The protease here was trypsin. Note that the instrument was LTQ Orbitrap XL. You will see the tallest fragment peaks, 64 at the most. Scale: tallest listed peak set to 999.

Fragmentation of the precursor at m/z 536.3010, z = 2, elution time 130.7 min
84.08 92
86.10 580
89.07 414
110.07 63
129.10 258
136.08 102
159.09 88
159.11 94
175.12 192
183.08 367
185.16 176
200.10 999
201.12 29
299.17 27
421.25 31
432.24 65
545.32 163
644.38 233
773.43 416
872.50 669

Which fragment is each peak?
imm L/I 86.10
imm W 159.09
y_1 175.12
b_2-NH3 183.08
b_2 200.10
b_3 299.17
y_3 432.24
y_4 545.32
y_5 644.38
y_6 773.43
y_7 872.50

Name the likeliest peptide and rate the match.
#1 AQVEVIWAR [firm]

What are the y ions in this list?
y1, y3, y4, y5, y6 and y7.

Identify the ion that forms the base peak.
The ion b_2 gives the peak at m/z 200.10; it corresponds to the first 2 residues (AQ), charge 1+.